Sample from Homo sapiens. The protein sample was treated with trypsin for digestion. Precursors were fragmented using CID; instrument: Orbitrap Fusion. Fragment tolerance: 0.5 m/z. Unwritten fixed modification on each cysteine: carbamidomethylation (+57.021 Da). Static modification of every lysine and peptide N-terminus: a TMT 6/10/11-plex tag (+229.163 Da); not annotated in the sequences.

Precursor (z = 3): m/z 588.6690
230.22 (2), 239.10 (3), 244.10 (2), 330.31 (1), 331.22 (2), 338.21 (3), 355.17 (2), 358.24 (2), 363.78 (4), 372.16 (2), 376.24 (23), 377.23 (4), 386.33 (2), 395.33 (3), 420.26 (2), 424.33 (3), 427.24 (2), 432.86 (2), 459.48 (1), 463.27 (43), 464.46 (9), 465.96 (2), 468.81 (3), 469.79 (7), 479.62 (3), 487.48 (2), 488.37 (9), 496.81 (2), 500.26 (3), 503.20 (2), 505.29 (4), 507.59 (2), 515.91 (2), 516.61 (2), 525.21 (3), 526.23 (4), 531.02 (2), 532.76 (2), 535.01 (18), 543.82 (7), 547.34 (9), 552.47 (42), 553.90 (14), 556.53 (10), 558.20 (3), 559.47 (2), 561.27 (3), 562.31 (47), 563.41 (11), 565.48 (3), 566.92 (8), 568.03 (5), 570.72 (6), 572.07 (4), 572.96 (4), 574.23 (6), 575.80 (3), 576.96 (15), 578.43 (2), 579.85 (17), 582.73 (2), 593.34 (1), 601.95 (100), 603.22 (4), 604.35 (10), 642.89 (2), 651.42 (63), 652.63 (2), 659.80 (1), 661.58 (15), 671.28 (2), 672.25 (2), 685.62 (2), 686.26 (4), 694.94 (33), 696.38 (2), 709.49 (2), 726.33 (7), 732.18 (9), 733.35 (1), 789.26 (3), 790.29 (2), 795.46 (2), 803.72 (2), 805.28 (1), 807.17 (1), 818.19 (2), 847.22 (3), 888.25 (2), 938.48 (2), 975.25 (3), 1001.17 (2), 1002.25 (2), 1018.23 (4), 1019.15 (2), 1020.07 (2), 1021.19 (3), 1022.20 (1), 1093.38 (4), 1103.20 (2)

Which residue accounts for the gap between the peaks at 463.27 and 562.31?
The gap comes to 99.04. The residue that fits is valine (V), residue mass 99.07.

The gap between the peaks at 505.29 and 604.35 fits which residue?
The peaks are 99.06 apart, matching valine (V) with residue mass 99.07.

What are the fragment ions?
{"376.24": "y1 +K", "463.27": "y2 +S", "562.31": "y3 +V", "661.58": "y4 +V", "505.29": "b3 +SST", "604.35": "b4 +V", "424.33": "b6++ +QD", "488.37": "b7++ +Q", "552.47": "b8++ +Q", "601.95": "b9++ +V", "651.42": "b10++ +V", "694.94": "b11++ +S", "377.23": "y1 isotope", "464.46": "y2 isotope", "563.41": "y3 isotope"}

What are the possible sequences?
1. SSTVQDQQVVSK (prob. 99%)

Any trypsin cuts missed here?
Zero.